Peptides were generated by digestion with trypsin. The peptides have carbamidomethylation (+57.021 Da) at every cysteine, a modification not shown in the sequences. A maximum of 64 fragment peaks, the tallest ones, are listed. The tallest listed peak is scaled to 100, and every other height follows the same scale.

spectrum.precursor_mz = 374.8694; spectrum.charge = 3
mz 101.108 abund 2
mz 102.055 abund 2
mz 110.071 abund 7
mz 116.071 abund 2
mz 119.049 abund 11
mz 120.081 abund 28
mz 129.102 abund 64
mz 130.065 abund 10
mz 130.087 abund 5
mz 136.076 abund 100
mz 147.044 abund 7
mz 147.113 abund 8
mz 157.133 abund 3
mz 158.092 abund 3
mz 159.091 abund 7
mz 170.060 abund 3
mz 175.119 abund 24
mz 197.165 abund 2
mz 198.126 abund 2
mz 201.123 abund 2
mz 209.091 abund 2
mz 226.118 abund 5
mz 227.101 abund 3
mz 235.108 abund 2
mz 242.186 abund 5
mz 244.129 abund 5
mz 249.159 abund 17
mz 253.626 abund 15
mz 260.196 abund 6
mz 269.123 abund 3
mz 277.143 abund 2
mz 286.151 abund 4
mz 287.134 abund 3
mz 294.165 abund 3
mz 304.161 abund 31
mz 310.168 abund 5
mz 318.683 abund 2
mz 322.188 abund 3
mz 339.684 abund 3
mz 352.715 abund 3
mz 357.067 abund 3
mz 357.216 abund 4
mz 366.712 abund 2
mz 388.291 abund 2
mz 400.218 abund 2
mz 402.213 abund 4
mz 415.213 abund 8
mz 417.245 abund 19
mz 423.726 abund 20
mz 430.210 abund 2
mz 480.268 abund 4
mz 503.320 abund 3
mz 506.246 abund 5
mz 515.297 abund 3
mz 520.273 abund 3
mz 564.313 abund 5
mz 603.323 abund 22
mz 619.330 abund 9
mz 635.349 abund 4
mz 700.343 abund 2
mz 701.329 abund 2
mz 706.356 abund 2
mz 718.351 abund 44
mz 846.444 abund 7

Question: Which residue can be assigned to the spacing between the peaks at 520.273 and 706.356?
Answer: The gap is 186.083, which matches tryptophan (W), residue mass 186.079.

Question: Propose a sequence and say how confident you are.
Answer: YIKDWLER, 99%

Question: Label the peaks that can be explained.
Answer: immonium K at 101.108; immonium E at 102.055; immonium Y at 136.076; y1-NH3 at 158.092; immonium W at 159.091; y1 at 175.119; int. IK at 242.186; int. KD at 244.129; a2 at 249.159; y2-H2O at 286.151; y2-NH3 at 287.134; y2 at 304.161; y3-NH3 at 400.218; y6-NH3++ at 415.213; y3 at 417.245; y6++ at 423.726; int. KDW at 430.210; y7++ at 480.268; b4 at 520.273; y4 at 603.323; y5-H2O at 700.343; y5-NH3 at 701.329; b5 at 706.356; y5 at 718.351; y6 at 846.444

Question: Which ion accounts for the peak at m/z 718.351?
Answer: Ion: y5. m/z: 718.351. Corresponds to the last 5 residues (DWLER), charge 1+.

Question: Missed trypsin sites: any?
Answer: 1, namely after K3.